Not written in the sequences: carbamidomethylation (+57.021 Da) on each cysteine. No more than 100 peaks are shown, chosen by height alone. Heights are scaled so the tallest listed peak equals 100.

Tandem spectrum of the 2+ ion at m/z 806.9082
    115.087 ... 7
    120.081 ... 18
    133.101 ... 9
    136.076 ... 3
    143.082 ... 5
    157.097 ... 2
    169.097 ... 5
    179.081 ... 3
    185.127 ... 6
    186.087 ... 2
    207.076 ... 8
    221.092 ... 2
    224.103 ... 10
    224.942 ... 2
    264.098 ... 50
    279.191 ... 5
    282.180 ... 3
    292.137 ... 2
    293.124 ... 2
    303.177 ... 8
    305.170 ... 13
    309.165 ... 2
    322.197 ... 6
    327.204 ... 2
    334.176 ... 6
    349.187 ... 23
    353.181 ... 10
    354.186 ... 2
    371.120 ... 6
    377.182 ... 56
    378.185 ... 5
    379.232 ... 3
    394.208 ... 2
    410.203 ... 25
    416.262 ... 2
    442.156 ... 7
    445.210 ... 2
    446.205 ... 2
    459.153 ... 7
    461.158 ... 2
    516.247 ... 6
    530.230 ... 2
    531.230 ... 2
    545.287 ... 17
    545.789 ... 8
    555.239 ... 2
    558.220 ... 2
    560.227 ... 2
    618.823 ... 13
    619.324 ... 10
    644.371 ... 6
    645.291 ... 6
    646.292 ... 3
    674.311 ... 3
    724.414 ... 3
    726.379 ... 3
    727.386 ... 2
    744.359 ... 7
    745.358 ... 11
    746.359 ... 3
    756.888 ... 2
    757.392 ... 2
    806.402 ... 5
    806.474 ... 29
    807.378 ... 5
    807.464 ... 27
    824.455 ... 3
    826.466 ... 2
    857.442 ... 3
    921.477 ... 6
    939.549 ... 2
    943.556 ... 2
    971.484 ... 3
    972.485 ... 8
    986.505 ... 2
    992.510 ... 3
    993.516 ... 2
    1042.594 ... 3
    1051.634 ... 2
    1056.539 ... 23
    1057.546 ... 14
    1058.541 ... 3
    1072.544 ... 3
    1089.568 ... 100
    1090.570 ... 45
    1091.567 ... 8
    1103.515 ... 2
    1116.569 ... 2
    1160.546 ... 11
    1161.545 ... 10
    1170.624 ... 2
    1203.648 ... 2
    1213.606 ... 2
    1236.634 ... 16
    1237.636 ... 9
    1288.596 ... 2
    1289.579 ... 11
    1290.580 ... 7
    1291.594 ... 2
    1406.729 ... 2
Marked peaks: 303.177 is y2 | 416.262 is y3 | 644.371 is y5 | 921.477 is y7 | 992.510 is y8 | 1089.568 is y9 | 545.287 is y9^2 | 1236.634 is y10 | 618.823 is y10^2 | 1406.729 is y12 | 207.076 is b1 | 264.098 is b2 | 377.182 is b3 | 1072.544 is y9-NH3 | 179.081 is a1 | 349.187 is a3 | 169.097 is int PA | 186.087 is int AN | 446.205 is int PANY | 674.311 is int PANYVE | 120.081 is immonium F | 136.076 is immonium Y | 378.185 is b3 13C | 545.789 is y9^2 13C | 619.324 is y10^2 13C | 993.516 is y8 13C | 1090.570 is y9 13C | 1091.567 is y9 13C2 | 1237.636 is y10 13C
Sequence: (+43.01)-YGLFPANYVELRQ
Certainty: 99%
Formula: C75H109N19O21; Monoisotopic mass: 1611.8045 Da; Share of listed intensity explained: 52%; Bonds covered: 9 of 12; Taxon: Homo sapiens; Order not fixed by the main ion series: N7-Y8, V9-E10, R12-Q13

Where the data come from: Sample: Homo sapiens. Recorded for this sample: material: cells; strain: 143B.TK- and its rho0 derivative (mixed); method: SILAC labelling, Q Exactive; silac mix: rho0 cells versus parental 143B.TK- cells. Fragmentation by HCD.